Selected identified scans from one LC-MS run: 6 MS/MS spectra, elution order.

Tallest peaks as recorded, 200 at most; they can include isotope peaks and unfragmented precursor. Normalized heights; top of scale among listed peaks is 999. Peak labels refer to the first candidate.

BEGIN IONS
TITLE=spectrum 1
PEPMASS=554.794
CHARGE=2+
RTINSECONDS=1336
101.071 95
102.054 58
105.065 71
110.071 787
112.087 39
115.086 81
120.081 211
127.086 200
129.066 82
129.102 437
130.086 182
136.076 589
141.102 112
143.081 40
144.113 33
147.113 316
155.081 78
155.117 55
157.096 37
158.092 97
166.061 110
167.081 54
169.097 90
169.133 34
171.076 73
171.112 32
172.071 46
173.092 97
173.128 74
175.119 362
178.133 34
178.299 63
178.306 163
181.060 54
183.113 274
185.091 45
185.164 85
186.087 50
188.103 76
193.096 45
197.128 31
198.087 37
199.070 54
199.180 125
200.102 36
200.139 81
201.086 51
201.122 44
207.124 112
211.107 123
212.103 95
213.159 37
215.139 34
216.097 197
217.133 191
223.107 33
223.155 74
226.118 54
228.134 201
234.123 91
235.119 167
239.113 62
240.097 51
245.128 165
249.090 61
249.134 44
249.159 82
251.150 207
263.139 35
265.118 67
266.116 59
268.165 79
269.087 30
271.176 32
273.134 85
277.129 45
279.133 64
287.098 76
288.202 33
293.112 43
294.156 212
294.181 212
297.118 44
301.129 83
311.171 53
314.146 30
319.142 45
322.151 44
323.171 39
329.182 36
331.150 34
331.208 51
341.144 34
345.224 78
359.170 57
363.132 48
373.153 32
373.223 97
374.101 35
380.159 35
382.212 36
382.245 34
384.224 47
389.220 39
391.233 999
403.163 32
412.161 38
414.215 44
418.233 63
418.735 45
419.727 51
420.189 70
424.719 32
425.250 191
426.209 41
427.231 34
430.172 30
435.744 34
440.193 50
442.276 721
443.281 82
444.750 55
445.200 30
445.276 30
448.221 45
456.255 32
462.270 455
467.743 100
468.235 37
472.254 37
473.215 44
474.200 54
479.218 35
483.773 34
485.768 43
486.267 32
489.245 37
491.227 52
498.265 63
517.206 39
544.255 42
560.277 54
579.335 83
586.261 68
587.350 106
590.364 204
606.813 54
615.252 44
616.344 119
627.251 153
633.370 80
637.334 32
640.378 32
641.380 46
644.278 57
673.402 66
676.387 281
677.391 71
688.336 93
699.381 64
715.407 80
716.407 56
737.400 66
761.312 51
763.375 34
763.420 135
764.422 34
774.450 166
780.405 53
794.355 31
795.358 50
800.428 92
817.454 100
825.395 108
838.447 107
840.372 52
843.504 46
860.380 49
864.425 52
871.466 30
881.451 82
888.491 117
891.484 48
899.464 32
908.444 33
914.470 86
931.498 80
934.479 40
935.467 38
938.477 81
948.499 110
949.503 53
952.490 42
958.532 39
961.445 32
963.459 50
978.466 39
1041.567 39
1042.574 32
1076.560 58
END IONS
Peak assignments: 147.113 y1 +K | 294.181 y2 +F | 391.233 y3 +P | 462.270 y4 +A | 633.370 y5 +K(+43.01) | 780.405 y6 +M(+15.99) | 881.451 y7 +T | 228.134 b2 +IN | 329.182 b3 +T | 129.102 y1-H2O | 130.086 y1-NH3 | 373.223 y3-H2O | 616.344 y5-NH3 | 716.407 y6-CH4SO | 763.375 y6-NH3 | 817.454 y7-CH4SO | 864.425 y7-NH3 | 931.498 y8-CH4SO | 978.466 y8-NH3 | 489.245 y8-H2O++ | 211.107 b2-NH3 | 311.171 b3-H2O | 200.139 a2 | 363.132 internal NTM(+15.99) | 420.189 internal TM(+15.99)K(+43.01) | 491.227 internal TM(+15.99)K(+43.01)A | 120.081 imm(F)
Putative IDs: {"INTM(+15.99)K(+43.01)APFK": "strong, 90%"}
Modifications: oxidation on M4 and carbamylation on K5 | Theoretical neutral mass: 1107.5747 Da | Matched intensity: 24%

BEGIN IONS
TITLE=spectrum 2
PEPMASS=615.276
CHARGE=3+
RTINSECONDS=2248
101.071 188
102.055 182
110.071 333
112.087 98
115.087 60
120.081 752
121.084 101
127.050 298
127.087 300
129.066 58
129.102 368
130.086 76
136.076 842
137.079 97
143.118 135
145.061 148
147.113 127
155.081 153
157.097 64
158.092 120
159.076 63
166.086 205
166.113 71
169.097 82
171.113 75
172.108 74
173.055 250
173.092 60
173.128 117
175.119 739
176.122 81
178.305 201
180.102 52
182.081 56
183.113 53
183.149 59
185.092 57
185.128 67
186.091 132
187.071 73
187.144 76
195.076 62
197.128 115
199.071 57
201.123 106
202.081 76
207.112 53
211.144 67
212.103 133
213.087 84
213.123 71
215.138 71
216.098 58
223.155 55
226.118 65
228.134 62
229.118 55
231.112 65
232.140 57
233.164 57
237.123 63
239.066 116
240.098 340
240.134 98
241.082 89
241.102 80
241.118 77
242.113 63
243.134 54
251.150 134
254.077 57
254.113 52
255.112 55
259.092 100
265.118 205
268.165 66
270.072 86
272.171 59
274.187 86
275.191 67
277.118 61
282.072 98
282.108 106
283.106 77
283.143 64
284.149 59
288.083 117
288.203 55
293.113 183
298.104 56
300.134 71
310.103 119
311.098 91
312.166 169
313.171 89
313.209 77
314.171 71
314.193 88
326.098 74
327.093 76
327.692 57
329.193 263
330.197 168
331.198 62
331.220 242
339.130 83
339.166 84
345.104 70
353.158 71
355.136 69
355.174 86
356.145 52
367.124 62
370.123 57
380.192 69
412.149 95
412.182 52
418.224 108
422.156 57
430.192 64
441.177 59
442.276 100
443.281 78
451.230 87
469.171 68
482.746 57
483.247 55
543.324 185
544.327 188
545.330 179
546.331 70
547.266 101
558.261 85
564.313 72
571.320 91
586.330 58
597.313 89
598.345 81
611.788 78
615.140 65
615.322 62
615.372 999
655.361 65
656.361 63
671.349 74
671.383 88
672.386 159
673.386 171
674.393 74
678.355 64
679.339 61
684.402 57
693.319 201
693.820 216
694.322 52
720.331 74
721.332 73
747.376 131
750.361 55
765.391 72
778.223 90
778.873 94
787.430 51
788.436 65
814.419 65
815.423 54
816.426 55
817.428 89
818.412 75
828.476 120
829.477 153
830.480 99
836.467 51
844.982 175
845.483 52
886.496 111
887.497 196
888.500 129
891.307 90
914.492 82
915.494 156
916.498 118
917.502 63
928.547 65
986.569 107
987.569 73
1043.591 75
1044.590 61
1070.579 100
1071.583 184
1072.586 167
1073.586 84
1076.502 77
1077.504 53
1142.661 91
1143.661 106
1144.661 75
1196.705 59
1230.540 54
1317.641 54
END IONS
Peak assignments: 175.119 y1 +R | 331.220 y2 +R | 166.113 y2++ | 418.224 y6++ | 482.746 y7++ +E | 547.266 y8++ +E | 611.788 y9++ +E | 693.319 y10++ +Y | 173.055 b2 +GD | 288.083 b3 +D | 345.104 b4 +G | 158.092 y1-NH3 | 313.209 y2-H2O | 314.193 y2-NH3 | 558.261 y4-NH3 | 671.349 y5-NH3 | 817.428 y6-H2O | 818.412 y6-NH3 | 1076.502 y8-NH3 | 270.072 b3-H2O | 327.093 b4-H2O | 145.061 a2 | 422.156 internal YEE | 102.055 imm(E) | 112.087 imm(R-NH3) | 120.081 imm(F) | 136.076 imm(Y) | 121.084 imm(F) 13C | 137.079 imm(Y) 13C | 176.122 y1 13C | 483.247 y7++ 13C | 693.820 y10++ 13C | 694.322 y10++ 13C2 | 1077.504 y8-NH3 13C
Putative IDs: {"GDDGIYEEEFIEDRR at M+1": "very strong, 99%"}
Modifications: none | Theoretical neutral mass: 1841.8068 Da | Matched intensity: 25%

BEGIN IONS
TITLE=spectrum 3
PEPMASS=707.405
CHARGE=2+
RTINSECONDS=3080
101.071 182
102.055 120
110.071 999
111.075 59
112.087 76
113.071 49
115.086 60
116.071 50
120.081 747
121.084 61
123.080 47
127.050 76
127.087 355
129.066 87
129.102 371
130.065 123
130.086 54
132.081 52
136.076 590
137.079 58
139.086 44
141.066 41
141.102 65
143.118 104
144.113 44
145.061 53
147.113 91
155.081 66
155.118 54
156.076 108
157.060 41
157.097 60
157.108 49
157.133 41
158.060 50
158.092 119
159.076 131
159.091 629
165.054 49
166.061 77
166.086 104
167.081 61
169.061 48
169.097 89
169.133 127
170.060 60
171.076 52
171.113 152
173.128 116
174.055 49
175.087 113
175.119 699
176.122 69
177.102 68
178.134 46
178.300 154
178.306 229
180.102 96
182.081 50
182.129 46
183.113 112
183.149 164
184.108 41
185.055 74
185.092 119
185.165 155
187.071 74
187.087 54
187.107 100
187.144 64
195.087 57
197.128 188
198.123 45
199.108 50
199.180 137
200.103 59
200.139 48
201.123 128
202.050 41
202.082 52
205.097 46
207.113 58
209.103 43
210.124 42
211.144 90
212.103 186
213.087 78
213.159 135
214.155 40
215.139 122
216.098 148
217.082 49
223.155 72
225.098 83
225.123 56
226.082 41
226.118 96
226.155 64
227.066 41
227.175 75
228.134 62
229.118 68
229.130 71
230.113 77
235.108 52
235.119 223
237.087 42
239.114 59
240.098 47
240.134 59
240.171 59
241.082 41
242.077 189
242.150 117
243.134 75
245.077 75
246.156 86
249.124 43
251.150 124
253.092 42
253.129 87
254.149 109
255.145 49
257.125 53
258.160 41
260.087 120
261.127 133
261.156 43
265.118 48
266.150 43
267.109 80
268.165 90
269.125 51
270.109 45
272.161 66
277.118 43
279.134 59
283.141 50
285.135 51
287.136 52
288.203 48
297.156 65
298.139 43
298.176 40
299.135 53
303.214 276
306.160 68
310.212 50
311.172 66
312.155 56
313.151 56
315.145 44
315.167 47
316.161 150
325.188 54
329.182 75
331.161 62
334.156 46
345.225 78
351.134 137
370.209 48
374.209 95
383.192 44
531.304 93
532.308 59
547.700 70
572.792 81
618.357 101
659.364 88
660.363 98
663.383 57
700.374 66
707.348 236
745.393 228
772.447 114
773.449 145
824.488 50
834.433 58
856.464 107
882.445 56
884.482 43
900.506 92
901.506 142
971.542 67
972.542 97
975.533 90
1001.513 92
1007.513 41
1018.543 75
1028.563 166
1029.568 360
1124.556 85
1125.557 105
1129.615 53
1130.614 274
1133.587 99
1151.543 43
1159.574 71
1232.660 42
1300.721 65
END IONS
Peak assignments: 175.119 y1 +R | 246.156 y2 +A | 345.225 y3 +V | 531.304 y4 +W | 659.364 y5 +Q | 772.447 y6 +L | 900.506 y7 +Q | 971.542 y8 +A | 1028.563 y9 +G | 1129.615 y10 +T | 171.113 b2 +LG | 157.108 y1-H2O | 158.092 y1-NH3 | 229.130 y2-NH3 | 143.118 a2 | 101.071 imm(Q) | 112.087 imm(R-NH3) | 159.091 imm(W) | 176.122 y1 13C | 532.308 y4 13C | 660.363 y5 13C | 773.449 y6 13C | 901.506 y7 13C | 972.542 y8 13C | 1029.568 y9 13C | 1130.614 y10 13C
Putative IDs: {"LGLTGAQLQWVAR at M+1": "very strong, 98%"}
Modifications: none | Theoretical neutral mass: 1411.7936 Da | Matched intensity: 20%

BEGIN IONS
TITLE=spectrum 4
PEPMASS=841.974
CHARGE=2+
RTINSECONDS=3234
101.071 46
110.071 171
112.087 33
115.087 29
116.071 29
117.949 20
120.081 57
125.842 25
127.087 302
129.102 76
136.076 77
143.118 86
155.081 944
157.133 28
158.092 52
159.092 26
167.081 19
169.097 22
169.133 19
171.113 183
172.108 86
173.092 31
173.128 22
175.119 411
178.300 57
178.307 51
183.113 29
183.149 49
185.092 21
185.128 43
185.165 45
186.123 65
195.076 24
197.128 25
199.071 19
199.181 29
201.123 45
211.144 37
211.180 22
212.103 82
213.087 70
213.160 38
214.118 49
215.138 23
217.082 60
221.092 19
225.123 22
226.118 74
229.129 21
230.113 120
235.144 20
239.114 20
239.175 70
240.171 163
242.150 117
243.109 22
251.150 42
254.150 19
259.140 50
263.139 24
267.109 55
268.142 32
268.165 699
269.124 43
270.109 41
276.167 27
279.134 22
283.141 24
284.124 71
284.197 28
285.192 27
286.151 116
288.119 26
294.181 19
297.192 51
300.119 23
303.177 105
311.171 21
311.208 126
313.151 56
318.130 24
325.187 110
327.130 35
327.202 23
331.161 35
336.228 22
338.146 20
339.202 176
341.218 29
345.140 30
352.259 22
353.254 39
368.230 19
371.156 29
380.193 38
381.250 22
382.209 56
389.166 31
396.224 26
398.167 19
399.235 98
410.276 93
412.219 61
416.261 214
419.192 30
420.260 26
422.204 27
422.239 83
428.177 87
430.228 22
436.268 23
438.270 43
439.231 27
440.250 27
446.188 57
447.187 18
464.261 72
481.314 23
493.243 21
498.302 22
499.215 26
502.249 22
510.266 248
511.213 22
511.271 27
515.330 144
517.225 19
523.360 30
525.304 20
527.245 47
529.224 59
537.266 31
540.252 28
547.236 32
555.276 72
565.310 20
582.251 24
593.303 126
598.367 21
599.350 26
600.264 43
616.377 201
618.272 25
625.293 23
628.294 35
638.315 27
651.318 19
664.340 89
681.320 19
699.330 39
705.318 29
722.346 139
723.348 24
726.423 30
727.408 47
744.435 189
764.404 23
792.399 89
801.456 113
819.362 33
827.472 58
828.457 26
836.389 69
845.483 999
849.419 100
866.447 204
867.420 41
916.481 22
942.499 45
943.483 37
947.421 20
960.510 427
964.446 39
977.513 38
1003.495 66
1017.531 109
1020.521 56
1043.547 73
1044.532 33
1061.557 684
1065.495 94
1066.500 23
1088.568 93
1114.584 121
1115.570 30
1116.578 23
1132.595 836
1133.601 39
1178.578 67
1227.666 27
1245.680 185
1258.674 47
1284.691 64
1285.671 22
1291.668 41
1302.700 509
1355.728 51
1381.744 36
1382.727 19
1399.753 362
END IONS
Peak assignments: 175.119 y1 +R | 303.177 y2 +Q | 416.261 y3 +L | 515.330 y4 +V | 616.377 y5 +T | 744.435 y6 +Q | 845.483 y7 +T | 960.510 y8 +D | 1061.557 y9 +T | 1132.595 y10 +A | 1245.680 y11 +L | 1302.700 y12 +G | 1399.753 y13 +P | 171.113 b2 +IG | 284.197 b3 +L | 381.250 b4 +P | 438.270 b5 +G | 158.092 y1-NH3 | 286.151 y2-NH3 | 399.235 y3-NH3 | 498.302 y4-NH3 | 598.367 y5-H2O | 599.350 y5-NH3 | 726.423 y6-H2O | 727.408 y6-NH3 | 827.472 y7-H2O | 828.457 y7-NH3 | 942.499 y8-H2O | 943.483 y8-NH3 | 1043.547 y9-H2O | 1044.532 y9-NH3 | 1114.584 y10-H2O | 1115.570 y10-NH3 | 1227.666 y11-H2O | 1284.691 y12-H2O | 1285.671 y12-NH3 | 1381.744 y13-H2O | 1382.727 y13-NH3 | 420.260 b5-H2O | 143.118 a2 | 353.254 a4 | 410.276 a5 | 127.087 internal PG-CO | 155.081 internal PG | 157.133 internal LA-CO | 173.092 internal AT | 173.128 internal TV-CO | 183.113 internal TV-H2O | 183.149 internal LP-CO | 185.128 internal LA | 185.165 internal VL-CO | 199.071 internal TD-H2O | 201.123 internal TV | 211.144 internal LP | 212.103 internal TQ-H2O | 213.160 internal VL | 217.082 internal TD | 230.113 internal TQ | 242.150 internal LQ | 268.165 internal GLP | 270.109 internal ATD-H2O | 288.119 internal ATD | 300.119 internal TDT-H2O | 313.151 internal TQT-H2O | 318.130 internal TDT | 325.187 internal GLPG | 327.130 internal DTQ-H2O | 331.161 internal TQT | 339.202 internal PGLA | 341.218 internal VLQ | 345.140 internal DTQ | 389.166 internal ATDT | 430.228 internal TQTV | 440.250 internal PGLAT | 446.188 internal TDTQ | 555.276 internal PGLATD | 101.071 imm(Q) | 112.087 imm(R-NH3) | 447.187 internal TDTQ 13C | 1116.578 y10-NH3 13C | 1133.601 y10 13C
Putative IDs: {"IGLPGLATDTQTVLQR": "very strong, 99%"}
Modifications: none | Theoretical neutral mass: 1681.9363 Da | Matched intensity: 65%

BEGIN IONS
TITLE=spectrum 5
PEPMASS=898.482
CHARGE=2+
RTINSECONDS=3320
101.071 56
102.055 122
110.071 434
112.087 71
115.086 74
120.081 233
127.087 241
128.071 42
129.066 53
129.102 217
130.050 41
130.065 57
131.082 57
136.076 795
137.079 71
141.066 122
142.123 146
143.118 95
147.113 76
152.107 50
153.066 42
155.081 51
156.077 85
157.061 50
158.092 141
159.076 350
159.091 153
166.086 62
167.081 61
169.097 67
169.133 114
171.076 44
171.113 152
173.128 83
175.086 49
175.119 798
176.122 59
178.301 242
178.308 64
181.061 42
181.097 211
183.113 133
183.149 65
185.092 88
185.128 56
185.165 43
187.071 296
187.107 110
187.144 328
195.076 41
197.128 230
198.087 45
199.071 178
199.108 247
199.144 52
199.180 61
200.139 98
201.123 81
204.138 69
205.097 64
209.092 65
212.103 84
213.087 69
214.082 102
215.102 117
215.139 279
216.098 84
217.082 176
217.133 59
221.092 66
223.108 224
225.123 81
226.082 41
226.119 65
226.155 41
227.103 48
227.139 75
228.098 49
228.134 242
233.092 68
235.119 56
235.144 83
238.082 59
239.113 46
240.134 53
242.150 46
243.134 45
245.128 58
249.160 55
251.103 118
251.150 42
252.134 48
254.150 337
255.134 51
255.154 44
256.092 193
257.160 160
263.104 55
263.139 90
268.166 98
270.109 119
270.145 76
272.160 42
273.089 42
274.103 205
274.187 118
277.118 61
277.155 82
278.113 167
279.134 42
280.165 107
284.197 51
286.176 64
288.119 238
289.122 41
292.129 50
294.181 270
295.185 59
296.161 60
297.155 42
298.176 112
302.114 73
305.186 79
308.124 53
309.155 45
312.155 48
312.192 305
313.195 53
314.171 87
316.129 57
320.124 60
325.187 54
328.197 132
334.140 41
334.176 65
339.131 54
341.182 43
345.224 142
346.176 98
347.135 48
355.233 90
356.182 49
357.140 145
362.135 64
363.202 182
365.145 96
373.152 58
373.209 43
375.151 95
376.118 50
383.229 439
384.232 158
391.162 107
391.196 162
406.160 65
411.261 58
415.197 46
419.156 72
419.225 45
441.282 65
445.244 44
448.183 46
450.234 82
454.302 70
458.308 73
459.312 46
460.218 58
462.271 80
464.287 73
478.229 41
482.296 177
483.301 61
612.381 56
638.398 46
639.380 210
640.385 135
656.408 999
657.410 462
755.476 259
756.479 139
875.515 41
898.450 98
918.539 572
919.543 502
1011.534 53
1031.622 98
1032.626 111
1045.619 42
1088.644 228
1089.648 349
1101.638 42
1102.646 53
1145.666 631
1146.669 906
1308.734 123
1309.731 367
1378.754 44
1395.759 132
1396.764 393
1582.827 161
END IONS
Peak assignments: 175.119 y1 +R | 274.187 y2 +V | 345.224 y3 +A | 458.308 y4 +L | 656.408 y6 +PT | 755.476 y7 +V | 918.539 y8 +Y | 1031.622 y9 +I | 1088.644 y10 +G | 1145.666 y11 +G | 1308.734 y12 +Y | 1395.759 y13 +S | 215.139 b2 +IT | 272.160 b3 +G | 158.092 y1-NH3 | 257.160 y2-NH3 | 328.197 y3-NH3 | 441.282 y4-NH3 | 638.398 y6-H2O | 639.380 y6-NH3 | 197.128 b2-H2O | 254.150 b3-H2O | 187.144 a2 | 228.134 internal GGI | 256.092 internal GES-H2O | 268.166 internal TLA-H2O | 270.109 internal TGE-H2O | 274.103 internal GES | 278.113 internal YGG | 280.165 internal VPT-H2O | 284.197 internal LAV | 286.176 internal TLA | 288.119 internal TGE | 294.181 internal PTL-H2O | 298.176 internal VPT | 308.124 internal SYG | 312.192 internal PTL | 334.176 internal GIY | 365.145 internal SYGG | 375.151 internal TGES | 383.229 internal PTLA | 391.196 internal YGGI | 411.261 internal VPTL | 482.296 internal PTLAV | 102.055 imm(E) | 112.087 imm(R-NH3) | 136.076 imm(Y) | 137.079 imm(Y) 13C | 176.122 y1 13C | 255.154 b3-H2O 13C | 289.122 internal TGE 13C | 295.185 internal PTL-H2O 13C | 313.195 internal PTL 13C | 384.232 internal PTLA 13C | 459.312 y4 13C | 483.301 internal PTLAV 13C | 640.385 y6-NH3 13C | 657.410 y6 13C | 756.479 y7 13C | 919.543 y8 13C | 1032.626 y9 13C
Putative IDs: {"ITGESYGGIYVPTLAVR": "very strong, 99%"}
Modifications: none | Theoretical neutral mass: 1794.9516 Da | Matched intensity: 48%

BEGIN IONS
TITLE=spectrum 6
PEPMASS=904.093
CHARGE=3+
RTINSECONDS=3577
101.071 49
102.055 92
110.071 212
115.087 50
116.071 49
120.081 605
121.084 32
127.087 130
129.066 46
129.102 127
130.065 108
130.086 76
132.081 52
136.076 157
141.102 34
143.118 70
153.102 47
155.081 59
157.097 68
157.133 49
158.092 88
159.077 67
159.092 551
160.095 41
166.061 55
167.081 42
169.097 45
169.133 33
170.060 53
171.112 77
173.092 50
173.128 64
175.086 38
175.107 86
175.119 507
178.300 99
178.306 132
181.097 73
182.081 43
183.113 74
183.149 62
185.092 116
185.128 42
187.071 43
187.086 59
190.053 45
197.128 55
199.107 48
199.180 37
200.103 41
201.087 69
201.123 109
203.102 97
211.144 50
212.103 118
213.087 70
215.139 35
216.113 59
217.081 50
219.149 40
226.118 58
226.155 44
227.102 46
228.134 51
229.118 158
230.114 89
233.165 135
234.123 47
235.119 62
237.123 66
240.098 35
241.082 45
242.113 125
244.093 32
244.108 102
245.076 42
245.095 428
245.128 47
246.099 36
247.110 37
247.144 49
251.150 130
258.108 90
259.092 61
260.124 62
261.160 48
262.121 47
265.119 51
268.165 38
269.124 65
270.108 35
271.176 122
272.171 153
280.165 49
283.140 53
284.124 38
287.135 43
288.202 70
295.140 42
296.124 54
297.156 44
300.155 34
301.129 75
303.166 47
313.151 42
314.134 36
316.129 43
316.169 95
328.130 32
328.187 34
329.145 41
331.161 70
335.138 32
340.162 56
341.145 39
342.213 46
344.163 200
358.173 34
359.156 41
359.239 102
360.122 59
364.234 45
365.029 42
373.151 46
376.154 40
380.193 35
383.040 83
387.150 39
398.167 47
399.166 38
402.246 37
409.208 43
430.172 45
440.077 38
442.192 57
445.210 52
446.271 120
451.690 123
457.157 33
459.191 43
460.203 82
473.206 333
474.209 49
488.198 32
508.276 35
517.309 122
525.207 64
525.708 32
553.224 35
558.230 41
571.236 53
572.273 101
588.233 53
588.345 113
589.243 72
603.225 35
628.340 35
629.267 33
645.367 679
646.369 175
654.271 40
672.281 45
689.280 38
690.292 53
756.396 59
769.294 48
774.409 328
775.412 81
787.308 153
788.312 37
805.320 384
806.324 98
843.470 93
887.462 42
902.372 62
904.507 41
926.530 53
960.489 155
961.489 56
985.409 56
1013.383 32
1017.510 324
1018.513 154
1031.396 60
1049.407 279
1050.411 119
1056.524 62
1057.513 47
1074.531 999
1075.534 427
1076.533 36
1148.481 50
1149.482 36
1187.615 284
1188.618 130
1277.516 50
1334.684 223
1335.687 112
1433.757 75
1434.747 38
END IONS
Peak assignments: 175.119 y1 +R | 288.202 y2 +I | 359.239 y3 +A | 446.271 y4 +S | 517.309 y5 +A | 588.345 y6 +A | 645.367 y7 +G | 774.409 y8 +E | 960.489 y9 +W | 1017.510 y10 +G | 1074.531 y11 +G | 1187.615 y12 +I | 1334.684 y13 +F | 1433.757 y14 +V | 203.102 b2 +TT | 260.124 b3 +G | 331.161 b4 +A | 460.203 b5 +E | 589.243 b6 +E | 690.292 b7 +T | 805.320 b8 +D | 902.372 b9 +P | 1049.407 b10 +M(+15.99) | 1148.481 b11 +V | 1277.516 b12 +E | 158.092 y1-NH3 | 271.176 y2-NH3 | 342.213 y3-NH3 | 628.340 y7-NH3 | 756.396 y8-H2O | 1056.524 y11-H2O | 1057.513 y11-NH3 | 185.092 b2-H2O | 242.113 b3-H2O | 313.151 b4-H2O | 442.192 b5-H2O | 571.236 b6-H2O | 672.281 b7-H2O | 787.308 b8-H2O | 985.409 b10-CH4SO | 1031.396 b10-H2O | 175.107 a2 | 303.166 a4 | 101.071 internal GA-CO | 129.066 internal GA | 143.118 internal IG-CO | 157.133 internal AI-CO | 159.077 internal TG | 171.112 internal IG | 173.092 internal AE-CO | 185.128 internal AI | 187.071 internal EG | 200.103 internal GAA | 201.087 internal AE | 201.123 internal VE-CO | 212.103 internal TGA-H2O | 213.087 internal DP | 216.113 internal GW-CO | 217.081 internal TD | 219.149 internal VF-CO | 228.134 internal IGG | 229.118 internal VE | 230.114 internal TGA | 233.165 internal FI-CO | 240.098 internal GAE-H2O | 241.082 internal EE-H2O | 244.108 internal GW | 245.095 internal PM(+15.99) | 247.110 internal M(+15.99)V | 247.144 internal VF | 258.108 internal GAE | 259.092 internal EE | 261.160 internal FI | 287.135 internal GAAS | 296.124 internal TDP-H2O | 301.129 internal GGW | 314.134 internal TDP | 316.129 internal WE | 328.187 internal VEV | 329.145 internal EGAA | 344.163 internal PM(+15.99)V | 359.156 internal TGAE | 360.122 internal DPM(+15.99) | 373.151 internal GWE | 376.154 internal M(+15.99)VE | 387.150 internal GAEE | 430.172 internal GGWE | 459.191 internal DPM(+15.99)V | 473.206 internal PM(+15.99)VE | 572.273 internal PM(+15.99)VEV | 102.055 imm(E) | 120.081 imm(F) | 159.092 imm(W) | 121.084 imm(F) 13C | 160.095 imm(W) 13C | 246.099 internal PM(+15.99) 13C | 474.209 internal PM(+15.99)VE 13C | 646.369 y7 13C | 775.412 y8 13C | 788.312 b8-H2O 13C | 806.324 b8 13C | 961.489 y9 13C | 1018.513 y10 13C | 1050.411 b10 13C | 1075.534 y11 13C | 1076.533 y11 13C2 | 1149.482 b11 13C | 1188.618 y12 13C | 1335.687 y13 13C
Putative IDs: {"TTGAEETDPM(+15.99)VEVFIGGWEGAASAIR": "very strong, 99%"}
Modifications: oxidation on M10 | Theoretical neutral mass: 2709.2592 Da | Matched intensity: 72%

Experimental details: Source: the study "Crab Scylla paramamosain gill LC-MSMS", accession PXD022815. The sample was sourced from Scylla paramamosain. Gill proteins extracted with 8 M urea and sonication, cleaned up, separated by SDS-PAGE in five fractions, in-gel trypsin digestion, fractions pooled; C18 nanoLC with 194 min gradient on Orbitrap Fusion Lumos, DDA HCD; MaxQuant LFQ. Enzyme: trypsin. Run on Orbitrap Fusion Lumos, fragmented with HCD.